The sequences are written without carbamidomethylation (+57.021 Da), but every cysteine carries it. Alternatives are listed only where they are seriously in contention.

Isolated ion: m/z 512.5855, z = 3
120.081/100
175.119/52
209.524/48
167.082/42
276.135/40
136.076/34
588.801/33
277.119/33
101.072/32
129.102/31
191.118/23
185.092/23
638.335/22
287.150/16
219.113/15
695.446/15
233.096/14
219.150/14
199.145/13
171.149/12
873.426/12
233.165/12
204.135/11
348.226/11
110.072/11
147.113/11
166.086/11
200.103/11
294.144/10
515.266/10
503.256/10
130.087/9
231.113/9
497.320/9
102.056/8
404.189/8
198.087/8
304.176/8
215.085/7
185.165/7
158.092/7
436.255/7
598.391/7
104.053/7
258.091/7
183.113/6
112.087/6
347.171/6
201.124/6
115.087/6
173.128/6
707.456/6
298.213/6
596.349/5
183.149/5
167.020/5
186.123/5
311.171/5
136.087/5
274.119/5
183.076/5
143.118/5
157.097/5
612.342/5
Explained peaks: 102.056 a1 | 104.053 imm M | 112.087 imm R-NH3 | 120.081 imm F | 158.092 y1-NH3 | 175.119 y1 | 233.096 a2 | 404.189 y3 | 503.256 y4 | 515.266 y8^2 | 588.801 y9^2 | 638.335 y10^2 | 873.426 y7
Suggested sequence: EMVFRPCIVNDR (0.99)
PTMs: only the fixed ones
Calculated monoisotopic mass: 1534.7385 Da
Share of listed intensity explained: 31%
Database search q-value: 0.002
Precursor neutral mass: 1534.735 Da

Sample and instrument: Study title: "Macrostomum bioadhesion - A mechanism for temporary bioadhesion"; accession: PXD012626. organism=Macrostomum lignano. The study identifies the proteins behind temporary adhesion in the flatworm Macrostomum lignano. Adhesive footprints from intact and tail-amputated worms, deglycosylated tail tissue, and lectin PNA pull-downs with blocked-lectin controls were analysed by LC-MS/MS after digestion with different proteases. Experimental condition: strain: DV1. Proteolysis was carried out with trypsin. Acquisition: HCD on Q Exactive.